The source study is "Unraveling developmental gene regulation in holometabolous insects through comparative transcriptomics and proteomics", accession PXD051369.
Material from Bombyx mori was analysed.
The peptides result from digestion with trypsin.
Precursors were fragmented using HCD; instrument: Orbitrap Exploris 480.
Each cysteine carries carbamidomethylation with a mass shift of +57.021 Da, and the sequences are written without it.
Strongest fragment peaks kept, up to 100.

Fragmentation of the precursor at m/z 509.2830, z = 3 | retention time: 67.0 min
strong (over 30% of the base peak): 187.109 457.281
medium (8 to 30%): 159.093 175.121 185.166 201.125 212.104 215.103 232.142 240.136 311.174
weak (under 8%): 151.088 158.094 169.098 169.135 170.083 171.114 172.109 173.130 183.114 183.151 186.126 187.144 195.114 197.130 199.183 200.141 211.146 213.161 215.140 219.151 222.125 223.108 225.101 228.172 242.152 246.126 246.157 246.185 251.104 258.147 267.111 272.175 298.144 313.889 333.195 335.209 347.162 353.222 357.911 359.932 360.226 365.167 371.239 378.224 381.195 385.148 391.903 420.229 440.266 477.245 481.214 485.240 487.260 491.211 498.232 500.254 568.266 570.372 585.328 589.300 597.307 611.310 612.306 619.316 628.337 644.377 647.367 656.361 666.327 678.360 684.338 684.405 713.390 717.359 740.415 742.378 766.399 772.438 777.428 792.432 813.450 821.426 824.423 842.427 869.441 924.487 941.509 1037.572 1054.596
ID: DVEKLQENLPNVK 99%
Modified residues: none
Monoisotopic mass: 1524.8148 Da
Mass error: +8.1 ppm
Share of listed intensity explained: 42%
Bond coverage: 9 of 12
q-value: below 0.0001
Source protein: Egg-specific protein (693022, Q17219)
Location: 509-521
Order not fixed by the main ion series: D1-V2, E3-K4, V12-K13
Fragment ions:
y2	246.19
y3	360.23
y4	457.28
y5	570.37
y6	684.41
y7	813.45
y8	941.51
y9	1054.60
y11^2+	656.36
b2	215.10
b5	585.33
b6	713.39
b7	842.43
y2-H2O	228.17
y8-NH3	924.49
y9-NH3	1037.57
y11-H2O^2+	647.37
b7-H2O	824.42
a2	187.11
internal PNV	311.17
internal LQEN	485.24